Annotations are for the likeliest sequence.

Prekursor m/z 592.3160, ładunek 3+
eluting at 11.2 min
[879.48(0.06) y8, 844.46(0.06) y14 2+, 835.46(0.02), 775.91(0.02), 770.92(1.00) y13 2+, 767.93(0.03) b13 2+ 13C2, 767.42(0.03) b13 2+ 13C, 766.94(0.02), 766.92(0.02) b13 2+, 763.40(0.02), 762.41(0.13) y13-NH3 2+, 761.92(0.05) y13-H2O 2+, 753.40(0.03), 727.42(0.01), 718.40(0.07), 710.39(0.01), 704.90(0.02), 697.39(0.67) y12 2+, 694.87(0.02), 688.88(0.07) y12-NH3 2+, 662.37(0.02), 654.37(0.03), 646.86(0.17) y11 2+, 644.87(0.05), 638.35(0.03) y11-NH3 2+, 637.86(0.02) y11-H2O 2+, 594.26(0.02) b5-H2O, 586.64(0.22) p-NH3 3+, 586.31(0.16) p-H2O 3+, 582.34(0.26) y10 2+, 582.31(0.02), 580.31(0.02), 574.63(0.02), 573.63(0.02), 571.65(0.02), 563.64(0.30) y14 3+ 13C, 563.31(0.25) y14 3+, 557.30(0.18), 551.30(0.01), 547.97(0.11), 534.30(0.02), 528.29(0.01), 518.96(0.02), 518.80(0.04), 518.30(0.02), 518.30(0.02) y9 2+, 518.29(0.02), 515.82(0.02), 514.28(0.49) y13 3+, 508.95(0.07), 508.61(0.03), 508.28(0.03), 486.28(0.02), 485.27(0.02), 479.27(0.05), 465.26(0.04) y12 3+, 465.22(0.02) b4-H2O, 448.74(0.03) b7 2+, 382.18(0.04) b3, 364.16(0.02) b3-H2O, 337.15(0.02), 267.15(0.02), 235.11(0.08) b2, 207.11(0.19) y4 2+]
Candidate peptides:
#1 SFFTEKRPVNRAVHS - confident
Mods: none | Error: -0.7 ppm | Intensity explained: 80% | Cleavages seen: 9 of 14 | Observed mass: 1773.926 Da

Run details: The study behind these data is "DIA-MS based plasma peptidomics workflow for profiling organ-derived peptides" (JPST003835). Species of origin: Mus musculus. Sample conditions: material: pancreas; extract: endogenous peptide extract. No protease digestion was performed before the peptides were measured. MS/MS acquired on timsTOF HT.